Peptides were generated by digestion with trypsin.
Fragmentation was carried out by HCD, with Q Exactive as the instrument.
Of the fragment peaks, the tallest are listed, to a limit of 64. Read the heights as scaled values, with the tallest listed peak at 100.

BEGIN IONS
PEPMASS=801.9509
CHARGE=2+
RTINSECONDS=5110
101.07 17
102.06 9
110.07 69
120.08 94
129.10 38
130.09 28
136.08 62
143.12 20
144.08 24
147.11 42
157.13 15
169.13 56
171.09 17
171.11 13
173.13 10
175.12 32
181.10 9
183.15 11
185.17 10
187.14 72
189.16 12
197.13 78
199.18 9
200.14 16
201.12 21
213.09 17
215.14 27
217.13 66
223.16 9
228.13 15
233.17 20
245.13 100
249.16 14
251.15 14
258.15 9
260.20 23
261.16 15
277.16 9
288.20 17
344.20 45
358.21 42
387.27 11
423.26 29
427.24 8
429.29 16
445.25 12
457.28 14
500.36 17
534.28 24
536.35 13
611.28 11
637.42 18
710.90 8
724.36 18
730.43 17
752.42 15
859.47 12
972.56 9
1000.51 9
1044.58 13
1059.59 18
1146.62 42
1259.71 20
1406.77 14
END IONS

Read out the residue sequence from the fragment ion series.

The neutral mass is 1601.887 Da for the 2+ precursor at m/z 801.9509.

y ladder as read from the C-terminus, with water plus a proton (19.018) as the base:
y1 147.11: +128.09 = K
y2 260.20: +113.09 = L/I
y3 423.26: +163.06 = Y
y4 536.35: +113.09 = L/I
y6 730.43: +194.08 = maybe G + H; order not shown
y7 859.47: +129.04 = E
y8 972.56: +113.09 = L/I
y9 1059.59: +87.03 = S
y10 1146.62: +87.03 = S
y11 1259.71: +113.09 = L/I
y12 1406.77: +147.06 = F
From the final y ion to the whole peptide (MH+): 196.12 = maybe P + V; order not shown

Start at 1.007 (a proton) and follow the b series from the N-terminus:
b2 197.13: +196.12 = maybe P + V; order not shown
b3 344.20: +147.07 = F
b4 457.28: +113.08 = L/I

These steps get as far as <196.12>FLSSLE<194.08>LYLK, leaving the gaps open. L is written for L/I.

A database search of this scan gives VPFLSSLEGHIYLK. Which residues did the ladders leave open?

Gap 196.12 -> VP (196.121)
Gap 194.08 -> GH (194.080)
The peptide's calculated mass is 1601.882 Da.

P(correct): 99%
Assignments:
m/z 245.13: PF internal
m/z 120.08: imm F
m/z 197.13: b(2)
m/z 110.07: imm H
m/z 217.13: PF-CO internal
m/z 136.08: imm Y
m/z 169.13: a(2)
m/z 344.20: b(3)
m/z 1146.62: y(10)
m/z 147.11: y(1)
m/z 358.21: PFL internal
m/z 129.10: y(1)-H2O
m/z 423.26: y(3)
m/z 130.09: y(1)-NH3
m/z 534.28: b(10)^2
m/z 260.20: y(2)
m/z 201.12: LS internal
m/z 1259.71: y(11)
m/z 233.17: FL-CO internal
m/z 1059.59: y(9)
m/z 730.43: y(6)
m/z 429.29: a(4)
m/z 752.42: y(13)^2
m/z 261.16: FL internal
m/z 457.28: b(4)
m/z 1406.77: y(12)
m/z 251.15: HI internal
m/z 249.16: IY-CO internal
m/z 536.35: y(4)
m/z 445.25: PFLS internal
m/z 859.47: y(7)
m/z 173.13: LS-CO internal
m/z 972.56: y(8)
m/z 277.16: IY internal
m/z 102.06: imm E
m/z 223.16: HI-CO internal